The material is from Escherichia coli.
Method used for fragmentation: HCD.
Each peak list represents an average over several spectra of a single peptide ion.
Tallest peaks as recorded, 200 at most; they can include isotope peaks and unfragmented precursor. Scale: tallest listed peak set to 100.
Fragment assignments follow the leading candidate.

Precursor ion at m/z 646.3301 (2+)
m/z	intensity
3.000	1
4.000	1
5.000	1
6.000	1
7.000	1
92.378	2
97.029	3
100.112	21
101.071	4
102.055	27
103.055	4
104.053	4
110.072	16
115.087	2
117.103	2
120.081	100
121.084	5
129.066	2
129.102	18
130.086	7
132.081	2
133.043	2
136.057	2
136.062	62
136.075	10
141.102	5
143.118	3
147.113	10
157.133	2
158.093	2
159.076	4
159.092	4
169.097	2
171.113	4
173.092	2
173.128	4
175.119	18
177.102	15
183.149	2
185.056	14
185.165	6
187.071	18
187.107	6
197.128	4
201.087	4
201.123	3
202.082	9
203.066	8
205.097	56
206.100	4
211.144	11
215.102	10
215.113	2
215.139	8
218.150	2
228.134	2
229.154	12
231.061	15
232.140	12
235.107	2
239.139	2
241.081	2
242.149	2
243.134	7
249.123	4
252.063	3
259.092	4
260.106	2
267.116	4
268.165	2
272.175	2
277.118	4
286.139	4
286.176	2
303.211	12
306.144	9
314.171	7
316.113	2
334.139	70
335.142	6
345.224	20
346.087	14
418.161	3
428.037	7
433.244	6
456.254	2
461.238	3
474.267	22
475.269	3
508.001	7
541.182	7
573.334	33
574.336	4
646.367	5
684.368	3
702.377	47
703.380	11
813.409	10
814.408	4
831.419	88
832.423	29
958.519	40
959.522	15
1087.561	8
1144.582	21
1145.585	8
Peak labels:
120.08: imm F
831.42: y7
334.14: b3
205.10: b2
702.38: y6
958.52: y8
573.33: y5
832.42: y7 iso1
102.06: imm E
474.27: y4
1144.58: y10
345.22: y3
187.07: internal GE
175.12: y1
177.10: a2
959.52: y8 iso1
232.14: y2
703.38: y6 iso1
813.41: y7-18
306.14: a3
1087.56: y9
215.14: internal EL-28
1145.59: y10 iso1
243.13: internal EL
314.17: internal GEI(me)
433.24: a4
335.14: b3 iso1
121.08: imm F iso1
159.08: internal GE-28
171.11: internal LG
259.09: internal EE
814.41: y7-18 iso1
206.10: b2 iso1
574.34: y5 iso1
475.27: y4 iso1
461.24: b4
684.37: y6-18
143.12: internal LG-28
158.09: y1-17
456.25: y4-18
215.11: y2-17
241.08: internal EE-18
Possible sequences:
#1 FGEI(me)EEVELGR, 0.99
Formula: C57H90N14O20